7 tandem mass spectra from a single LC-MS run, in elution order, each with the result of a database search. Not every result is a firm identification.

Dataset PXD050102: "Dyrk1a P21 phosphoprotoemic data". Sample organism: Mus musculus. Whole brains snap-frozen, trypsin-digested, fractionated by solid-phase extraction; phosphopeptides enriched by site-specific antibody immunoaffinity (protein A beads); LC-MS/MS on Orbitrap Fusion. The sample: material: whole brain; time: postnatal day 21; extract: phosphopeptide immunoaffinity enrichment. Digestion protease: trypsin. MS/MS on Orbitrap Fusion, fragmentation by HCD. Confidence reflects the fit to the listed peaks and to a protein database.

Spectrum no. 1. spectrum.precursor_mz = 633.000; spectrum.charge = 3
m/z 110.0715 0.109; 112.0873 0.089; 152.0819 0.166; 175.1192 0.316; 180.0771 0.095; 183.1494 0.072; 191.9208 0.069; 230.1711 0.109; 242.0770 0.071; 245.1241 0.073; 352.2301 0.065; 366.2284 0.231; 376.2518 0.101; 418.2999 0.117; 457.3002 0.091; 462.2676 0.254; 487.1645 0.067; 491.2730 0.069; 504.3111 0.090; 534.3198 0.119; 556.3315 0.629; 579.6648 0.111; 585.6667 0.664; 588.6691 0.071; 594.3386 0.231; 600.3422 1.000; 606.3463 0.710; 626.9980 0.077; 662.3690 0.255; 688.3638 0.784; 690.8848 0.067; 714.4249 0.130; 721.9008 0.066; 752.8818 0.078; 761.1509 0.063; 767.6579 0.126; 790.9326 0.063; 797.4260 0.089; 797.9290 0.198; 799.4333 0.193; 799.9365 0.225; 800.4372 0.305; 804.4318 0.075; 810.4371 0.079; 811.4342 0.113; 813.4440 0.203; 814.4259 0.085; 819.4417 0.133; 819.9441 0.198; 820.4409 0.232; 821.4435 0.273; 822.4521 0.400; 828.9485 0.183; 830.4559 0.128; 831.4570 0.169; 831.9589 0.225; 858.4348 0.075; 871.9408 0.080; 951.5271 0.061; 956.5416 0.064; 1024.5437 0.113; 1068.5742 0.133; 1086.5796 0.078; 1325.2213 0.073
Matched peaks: y1 +R 175.1192, y4 +SLS 462.2676, y6 +PE 688.3638, b1 +[+304.2071]-A 376.2518, b3 +AG 504.3111, b5++ +AR 366.2284, y2-NH3 245.1241, y8-H3PO4 858.4348, y10-H3PO4 1068.5742, b5-NH3 714.4249, b9-H3PO4++ 556.3315, b12-H2O++ 752.8818, parent-H3PO4+++ 600.3422, parent-H2O+++ 626.9980, imm R-NH3 112.0873
Plausible peptides:
* [+304.2071]-AAGARPLTS[+79.9663]PESLSR	95%

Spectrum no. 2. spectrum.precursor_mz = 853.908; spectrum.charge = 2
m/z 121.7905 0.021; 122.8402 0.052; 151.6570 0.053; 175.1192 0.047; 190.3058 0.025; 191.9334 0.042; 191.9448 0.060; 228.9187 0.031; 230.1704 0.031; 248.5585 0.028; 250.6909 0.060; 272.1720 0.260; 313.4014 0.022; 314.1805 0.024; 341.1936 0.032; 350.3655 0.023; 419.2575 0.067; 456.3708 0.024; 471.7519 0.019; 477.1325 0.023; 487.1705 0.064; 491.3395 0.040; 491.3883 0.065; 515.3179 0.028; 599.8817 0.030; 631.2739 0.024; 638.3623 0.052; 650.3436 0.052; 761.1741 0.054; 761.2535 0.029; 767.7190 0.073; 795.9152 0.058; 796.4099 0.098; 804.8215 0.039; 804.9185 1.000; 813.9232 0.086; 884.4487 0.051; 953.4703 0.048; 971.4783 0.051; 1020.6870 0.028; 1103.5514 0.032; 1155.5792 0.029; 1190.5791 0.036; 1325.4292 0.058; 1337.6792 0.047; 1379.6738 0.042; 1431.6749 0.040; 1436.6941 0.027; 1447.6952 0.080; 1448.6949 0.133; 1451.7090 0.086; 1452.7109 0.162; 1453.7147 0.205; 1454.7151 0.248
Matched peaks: y1 +R 175.1192, y2 +P 272.1720, b1 +[+304.2071]-N 419.2575, b4 +SGS 650.3436, b6 +FS 884.4487, b7 +S 971.4783, y3-H3PO4 341.1936, y6-H3PO4 638.3623, y11-H3PO4 1103.5514, y12-H3PO4 1190.5791, b7-H2O 953.4703, b11-H3PO4 1337.6792, parent-H3PO4++ 804.9185
Plausible peptides:
* [+304.2071]-NSGSFSSPSIS[+79.9663]PR	95%

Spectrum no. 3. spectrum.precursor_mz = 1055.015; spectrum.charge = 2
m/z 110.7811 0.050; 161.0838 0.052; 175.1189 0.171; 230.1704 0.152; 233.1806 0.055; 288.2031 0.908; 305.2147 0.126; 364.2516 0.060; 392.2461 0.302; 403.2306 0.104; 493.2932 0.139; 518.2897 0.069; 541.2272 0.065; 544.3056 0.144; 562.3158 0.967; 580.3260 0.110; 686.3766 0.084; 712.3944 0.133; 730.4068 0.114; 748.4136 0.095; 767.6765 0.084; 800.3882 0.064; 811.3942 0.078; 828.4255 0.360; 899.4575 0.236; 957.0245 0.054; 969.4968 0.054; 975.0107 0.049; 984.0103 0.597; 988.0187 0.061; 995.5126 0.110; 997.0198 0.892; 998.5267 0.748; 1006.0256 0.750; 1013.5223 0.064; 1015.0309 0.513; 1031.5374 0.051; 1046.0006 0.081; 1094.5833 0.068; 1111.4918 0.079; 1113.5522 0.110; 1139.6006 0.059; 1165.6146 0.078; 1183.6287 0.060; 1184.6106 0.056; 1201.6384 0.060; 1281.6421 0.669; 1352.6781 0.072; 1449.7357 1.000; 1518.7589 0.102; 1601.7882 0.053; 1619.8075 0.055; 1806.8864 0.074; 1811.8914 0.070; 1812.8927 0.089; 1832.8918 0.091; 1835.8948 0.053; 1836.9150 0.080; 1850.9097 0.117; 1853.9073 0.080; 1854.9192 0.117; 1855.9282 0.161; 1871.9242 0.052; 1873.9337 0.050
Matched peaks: y1 +R 175.1189, y2 +L 288.2031, y3 +D 403.2306, y7 828.4255, y8 +A 899.4575, y9 +V 998.5267, y10 +D 1113.5522, y12 +PA 1281.6421, y13 +A 1352.6781, y14 +P 1449.7357, b1 +[+304.2071]-S 392.2461, b2 +T 493.2932, b8 1111.4918, y7-NH3 811.3942, y15-H3PO4 1518.7589, y16-H3PO4 1619.8075, b3-H3PO4 562.3158, b5-H3PO4 730.4068, b8-H3PO4 1013.5223, b10-H3PO4 1183.6287, b16-H3PO4 1836.9150, a1 364.2516, parent-H3PO4++ 1006.0256, parent-H2O++ 1046.0006, internal-PAQED 541.2272, intact tag 305.2147
Plausible peptides:
* [+304.2071]-STS[+79.9663]PAPADVAPAQEDLR	99%

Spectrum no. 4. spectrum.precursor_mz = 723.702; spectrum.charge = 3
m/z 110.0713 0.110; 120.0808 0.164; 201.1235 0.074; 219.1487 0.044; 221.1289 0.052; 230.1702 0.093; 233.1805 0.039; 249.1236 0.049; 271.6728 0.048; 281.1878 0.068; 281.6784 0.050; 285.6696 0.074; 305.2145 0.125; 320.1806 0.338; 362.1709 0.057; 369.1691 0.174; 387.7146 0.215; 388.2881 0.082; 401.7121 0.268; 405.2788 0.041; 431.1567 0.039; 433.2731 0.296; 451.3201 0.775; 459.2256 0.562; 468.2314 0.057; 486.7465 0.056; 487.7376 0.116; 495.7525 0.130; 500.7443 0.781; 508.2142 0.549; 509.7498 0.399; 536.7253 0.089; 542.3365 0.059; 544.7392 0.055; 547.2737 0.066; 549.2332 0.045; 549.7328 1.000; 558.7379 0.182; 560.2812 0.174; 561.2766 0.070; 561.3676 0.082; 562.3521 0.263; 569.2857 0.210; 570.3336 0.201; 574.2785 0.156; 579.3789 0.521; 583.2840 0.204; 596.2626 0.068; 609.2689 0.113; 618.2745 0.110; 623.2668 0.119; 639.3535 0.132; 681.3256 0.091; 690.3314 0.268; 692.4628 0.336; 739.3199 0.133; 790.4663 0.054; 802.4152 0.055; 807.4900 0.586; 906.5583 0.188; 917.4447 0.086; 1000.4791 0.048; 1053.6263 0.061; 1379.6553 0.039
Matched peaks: y1 +K[+304.2071] 451.3201, y2 +Q 579.3789, y3 +L 692.4628, y4 +D 807.4900, y5 +V 906.5583, y6 +F 1053.6263, b1 +[+304.2071]-Q 433.2731, b2 +H 570.3336, b2++ 285.6696, b3++ +S[+79.9663] 369.1691, b5++ +YD 508.2142, b6++ +T 558.7379, b9++ +FVD 739.3199, y2-H2O 561.3676, y2-NH3 562.3521, y2-NH3++ 281.6784, y4-NH3 790.4663, b3-H3PO4 639.3535, b3-H3PO4++ 320.1806, b4-H3PO4 802.4152, b4-H3PO4++ 401.7121, b5-H3PO4 917.4447, b5-H3PO4++ 459.2256, b6-H3PO4++ 509.7498, b6-H2O++ 549.7328, b7-H3PO4++ 583.2840, b7-H2O++ 623.2668, b9-H3PO4 1379.6553, b9-H3PO4++ 690.3314, a1 405.2788, a2 542.3365, internal-TF-CO 221.1289, internal-TF 249.1236, internal-FVD 362.1709, imm H 110.0713, imm F 120.0808, intact tag 305.2145
Plausible peptides:
* [+304.2071]-QHS[+79.9663]YDTFVDLQK[+304.2071]	99%

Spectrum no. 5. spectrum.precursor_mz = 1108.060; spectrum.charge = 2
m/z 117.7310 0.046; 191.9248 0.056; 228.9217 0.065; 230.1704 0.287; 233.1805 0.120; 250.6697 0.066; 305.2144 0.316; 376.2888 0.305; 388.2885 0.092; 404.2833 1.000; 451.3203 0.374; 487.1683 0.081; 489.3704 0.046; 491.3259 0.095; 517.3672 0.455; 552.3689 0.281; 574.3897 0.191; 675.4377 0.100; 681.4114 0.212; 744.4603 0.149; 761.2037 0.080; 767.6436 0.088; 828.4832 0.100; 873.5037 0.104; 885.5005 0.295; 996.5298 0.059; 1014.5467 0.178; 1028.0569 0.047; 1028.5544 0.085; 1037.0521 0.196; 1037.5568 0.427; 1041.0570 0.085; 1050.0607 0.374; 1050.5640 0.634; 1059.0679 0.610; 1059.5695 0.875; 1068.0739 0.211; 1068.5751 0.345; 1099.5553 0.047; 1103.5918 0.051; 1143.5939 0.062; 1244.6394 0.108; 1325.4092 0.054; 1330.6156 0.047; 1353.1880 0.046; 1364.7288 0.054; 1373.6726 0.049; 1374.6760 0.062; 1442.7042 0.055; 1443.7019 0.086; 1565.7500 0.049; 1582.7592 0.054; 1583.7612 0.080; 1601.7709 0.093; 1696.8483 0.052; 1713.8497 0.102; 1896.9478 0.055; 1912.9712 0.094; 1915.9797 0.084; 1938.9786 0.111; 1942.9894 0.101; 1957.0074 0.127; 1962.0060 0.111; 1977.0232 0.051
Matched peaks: y1 +K[+304.2071] 451.3203, y2 +T 552.3689, y3 +E 681.4114, y4 +F 828.4832, y5 +G 885.5005, y6 +E 1014.5467, y7 +E 1143.5939, y8 +T 1244.6394, y9 +E 1373.6726, b1 +[+304.2071]-V 404.2833, b2 +L 517.3672, b3 +G 574.3897, b4 +T 675.4377, b9 1330.6156, y6-H2O 996.5298, y10-H3PO4 1442.7042, y13-H3PO4 1713.8497, b5-H3PO4 744.4603, b6-H3PO4 873.5037, b8-H3PO4 1103.5918, a1 376.2888, a2 489.3704, parent-H3PO4++ 1059.0679, parent-NH3++ 1099.5553, intact tag 305.2144, parent-H3PO4++ iso1 1059.5695, y9 iso1 1374.6760, y10-H3PO4 iso1 1443.7019
Plausible peptides:
* [+304.2071]-VLGTS[+79.9663]ETEEGFETK[+304.2071]	98%

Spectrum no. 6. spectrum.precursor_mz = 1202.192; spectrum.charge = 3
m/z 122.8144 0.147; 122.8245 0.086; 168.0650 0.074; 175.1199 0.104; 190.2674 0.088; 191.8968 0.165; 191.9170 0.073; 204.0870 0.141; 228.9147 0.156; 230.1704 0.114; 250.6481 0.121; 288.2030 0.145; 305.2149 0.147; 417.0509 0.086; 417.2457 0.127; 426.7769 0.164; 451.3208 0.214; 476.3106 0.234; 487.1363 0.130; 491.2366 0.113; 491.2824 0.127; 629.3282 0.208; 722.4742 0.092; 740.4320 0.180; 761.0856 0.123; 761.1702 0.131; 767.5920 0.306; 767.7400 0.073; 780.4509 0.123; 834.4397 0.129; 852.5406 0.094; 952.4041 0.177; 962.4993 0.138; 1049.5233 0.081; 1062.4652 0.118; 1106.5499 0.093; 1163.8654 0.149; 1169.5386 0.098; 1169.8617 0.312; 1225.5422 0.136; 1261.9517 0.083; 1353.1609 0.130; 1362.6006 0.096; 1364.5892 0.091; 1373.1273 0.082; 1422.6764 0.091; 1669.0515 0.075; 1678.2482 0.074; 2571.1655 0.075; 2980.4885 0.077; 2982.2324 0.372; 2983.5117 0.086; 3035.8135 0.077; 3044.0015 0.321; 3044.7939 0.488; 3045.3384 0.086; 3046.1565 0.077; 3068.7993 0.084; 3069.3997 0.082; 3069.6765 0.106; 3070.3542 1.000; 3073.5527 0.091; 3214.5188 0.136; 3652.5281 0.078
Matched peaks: y1 +R 175.1199, y2 +L 288.2030, y3 +E 417.2457, y5 +PD 629.3282, y8 +C[+57.0215]C[+57.0215]L 1062.4652, y9 +Y 1225.5422, y10 +H 1362.6006, y15++ 952.4041, b5 834.4397, b6 +Q 962.4993, b7 +S 1049.5233, b8 +G 1106.5499, parent-H3PO4+++ 1169.5386, intact tag 305.2149
Plausible peptides:
* [+304.2071]-GWSAQQSGWELS[+79.9663]PAEDEHYC[+57.0215]C[+57.0215]LPDELR	90%

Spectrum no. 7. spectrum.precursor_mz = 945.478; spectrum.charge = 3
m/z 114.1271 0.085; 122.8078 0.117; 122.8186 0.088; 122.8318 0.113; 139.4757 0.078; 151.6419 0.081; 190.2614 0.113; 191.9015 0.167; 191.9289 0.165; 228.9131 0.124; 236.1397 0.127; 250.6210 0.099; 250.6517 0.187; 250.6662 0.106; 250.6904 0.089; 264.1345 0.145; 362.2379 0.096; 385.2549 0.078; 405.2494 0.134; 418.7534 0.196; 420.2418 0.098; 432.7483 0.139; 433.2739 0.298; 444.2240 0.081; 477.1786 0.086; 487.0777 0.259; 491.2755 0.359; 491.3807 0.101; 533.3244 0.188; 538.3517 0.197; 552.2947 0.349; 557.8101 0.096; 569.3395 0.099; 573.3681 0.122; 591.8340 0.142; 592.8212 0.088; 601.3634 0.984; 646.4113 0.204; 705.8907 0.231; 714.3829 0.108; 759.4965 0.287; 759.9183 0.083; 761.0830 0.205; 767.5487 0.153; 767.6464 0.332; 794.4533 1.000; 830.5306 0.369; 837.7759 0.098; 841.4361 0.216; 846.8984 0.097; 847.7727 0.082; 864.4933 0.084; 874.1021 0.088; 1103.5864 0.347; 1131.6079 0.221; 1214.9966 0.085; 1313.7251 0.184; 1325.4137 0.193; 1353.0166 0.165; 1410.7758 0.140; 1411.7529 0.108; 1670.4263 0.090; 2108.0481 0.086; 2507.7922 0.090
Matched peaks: y3 +PLR 385.2549, y5 +PS 569.3395, y7 +PQ 794.4533, y10 +PPD 1103.5864, y10++ 552.2947, y12 +PL 1313.7251, y13 +P 1410.7758, y13++ 705.8907, b1 +[+304.2071]-G 362.2379, b2 +A 433.2739, b4 +PA 601.3634, b7-H3PO4 864.4933, a4 573.3681, internal-PPPL 405.2494
Plausible peptides:
* [+304.2071]-GAPAPS[+79.9663]PPTS[+79.9663]PPPLPPDPQPSPLR	80%
* [+304.2071]-GAPAPS[+79.9663]PPT[+79.9663]SPPPLPPDPQPSPLR	10%